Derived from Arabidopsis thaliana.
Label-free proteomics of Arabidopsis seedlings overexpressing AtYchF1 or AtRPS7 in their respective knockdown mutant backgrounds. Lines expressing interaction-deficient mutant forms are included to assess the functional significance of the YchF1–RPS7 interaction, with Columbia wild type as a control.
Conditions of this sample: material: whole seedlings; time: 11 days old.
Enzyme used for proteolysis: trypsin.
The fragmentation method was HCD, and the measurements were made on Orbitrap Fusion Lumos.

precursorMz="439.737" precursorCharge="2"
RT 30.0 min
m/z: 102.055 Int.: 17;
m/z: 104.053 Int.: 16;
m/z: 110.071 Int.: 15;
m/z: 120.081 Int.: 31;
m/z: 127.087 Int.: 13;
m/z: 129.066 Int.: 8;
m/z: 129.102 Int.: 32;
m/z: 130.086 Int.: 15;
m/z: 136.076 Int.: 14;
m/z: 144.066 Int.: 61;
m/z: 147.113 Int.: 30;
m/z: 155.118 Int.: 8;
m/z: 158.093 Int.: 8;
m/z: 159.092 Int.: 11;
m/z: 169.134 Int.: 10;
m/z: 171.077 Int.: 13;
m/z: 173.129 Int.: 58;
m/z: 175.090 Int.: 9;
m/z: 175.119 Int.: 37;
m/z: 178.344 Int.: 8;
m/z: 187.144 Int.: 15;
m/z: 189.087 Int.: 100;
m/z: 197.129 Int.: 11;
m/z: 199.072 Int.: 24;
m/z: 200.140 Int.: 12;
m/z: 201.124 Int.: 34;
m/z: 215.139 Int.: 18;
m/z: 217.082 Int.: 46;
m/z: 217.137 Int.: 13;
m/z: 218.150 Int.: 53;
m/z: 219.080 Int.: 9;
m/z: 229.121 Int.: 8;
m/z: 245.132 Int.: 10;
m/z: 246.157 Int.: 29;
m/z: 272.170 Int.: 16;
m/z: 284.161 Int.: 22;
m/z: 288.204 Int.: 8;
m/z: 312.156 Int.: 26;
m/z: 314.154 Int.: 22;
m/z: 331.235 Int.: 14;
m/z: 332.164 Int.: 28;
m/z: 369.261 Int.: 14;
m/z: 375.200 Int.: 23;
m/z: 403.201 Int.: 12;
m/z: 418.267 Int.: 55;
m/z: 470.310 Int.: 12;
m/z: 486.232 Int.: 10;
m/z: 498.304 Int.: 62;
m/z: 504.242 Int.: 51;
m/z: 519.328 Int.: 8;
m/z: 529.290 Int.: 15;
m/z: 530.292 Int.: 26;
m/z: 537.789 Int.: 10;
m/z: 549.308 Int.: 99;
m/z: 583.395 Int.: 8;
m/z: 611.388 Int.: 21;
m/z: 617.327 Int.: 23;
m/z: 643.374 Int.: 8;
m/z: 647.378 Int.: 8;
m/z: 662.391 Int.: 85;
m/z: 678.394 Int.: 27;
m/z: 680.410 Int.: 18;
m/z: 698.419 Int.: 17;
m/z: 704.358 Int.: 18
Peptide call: DTLMSIAK, 0.99
Theoretical neutral mass: 877.4579 Da | Matched intensity: 45% | Bonds covered: 6 of 7 | Neutral mass: 877.459 Da | Residues whose order the peaks leave open: D1-T2
Annotated peaks: immonium M at 104.05, y1-H2O at 129.10, y1-NH3 at 130.09, y1 at 147.11, a2 at 189.09, b2-H2O at 199.07, y2-H2O at 200.14, y2-NH3 at 201.12, b2 at 217.08, y2 at 218.15, b3-H2O at 312.16, internal LMS-H2O at 314.15, y3 at 331.24, internal LMS at 332.16, internal MSIA at 403.20, y4 at 418.27, y5 at 549.31, y6 at 662.39
Likely interfering peptide: RVLELSLEEAR, charge 3, m/z 438.92; its peaks: y1 at 175.12, y2 at 246.16, b3 at 369.26, y3 at 375.20, b4 at 498.30, y4 at 504.24, b5 at 611.39, y5 at 617.33, b6 at 698.42, y6 at 704.36